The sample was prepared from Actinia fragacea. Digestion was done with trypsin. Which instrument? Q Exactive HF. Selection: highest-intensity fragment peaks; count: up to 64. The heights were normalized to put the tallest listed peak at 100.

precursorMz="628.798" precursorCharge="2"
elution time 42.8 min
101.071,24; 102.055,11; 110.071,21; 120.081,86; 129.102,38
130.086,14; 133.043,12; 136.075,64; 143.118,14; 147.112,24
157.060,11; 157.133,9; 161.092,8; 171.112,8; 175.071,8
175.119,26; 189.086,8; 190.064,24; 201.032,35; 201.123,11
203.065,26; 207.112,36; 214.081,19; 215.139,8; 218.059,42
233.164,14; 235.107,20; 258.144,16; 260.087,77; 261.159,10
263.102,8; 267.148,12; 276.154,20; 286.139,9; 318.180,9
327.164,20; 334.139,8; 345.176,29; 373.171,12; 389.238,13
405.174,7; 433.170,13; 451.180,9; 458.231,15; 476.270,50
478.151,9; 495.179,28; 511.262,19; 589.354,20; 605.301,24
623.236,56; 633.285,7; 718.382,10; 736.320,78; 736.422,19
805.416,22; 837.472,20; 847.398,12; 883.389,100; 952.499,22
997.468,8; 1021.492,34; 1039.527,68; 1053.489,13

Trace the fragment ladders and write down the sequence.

The precursor at m/z 628.798 with charge 2+ has a neutral mass of 1255.581 Da.

y ladder, starting at 19.018 for water plus a proton, read from the C-terminus:
y1 147.112: +128.094 = K
y2 276.154: +129.042 = E
y3 389.238: +113.084 = L/I
y4 476.270: +87.032 = S
y5 589.354: +113.084 = L/I
y6 736.422: +147.068 = F
y7 837.472: +101.050 = T
y8 952.499: +115.027 = D
y9 1039.527: +87.028 = S
Whole peptide (MH+) minus the last y ion: 217.06 = a gap that fits C(+57.02) + G (order open)

What the steps support is [217.06]SDTFLSLEK; they leave the rest open. L = Leu or Ile.

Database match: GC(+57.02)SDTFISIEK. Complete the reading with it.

217.06 Da is GC(+57.02), whose residues add up to 217.052.
Peptide mass: 1255.575 Da (calculated).

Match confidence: very high, 99%
Fragment annotation: immonium E = 102.055, immonium F = 120.081, y1-H2O = 129.102, y1-NH3 = 130.086, immonium C(cam) = 133.043, y1 = 147.112, a2 = 190.064, b2 = 218.059, y2-H2O = 258.144, y2 = 276.154, y3 = 389.238, SDTF internal = 451.180, y4 = 476.270, y9-H2O²⁺ = 511.262, y5 = 589.354, y6 = 736.422, y7 = 837.472, y8 = 952.499, y9 = 1039.527
Probably mixed in: SDGLFLQC(+57.02)C(+57.02)R/2 at m/z 628.28, with y1 = 175.119, b2 = 203.065, b3 = 260.087, b4 = 373.171, y3 = 495.179, y4 = 623.236, y5 = 736.320, y6 = 883.389, y8 = 1053.489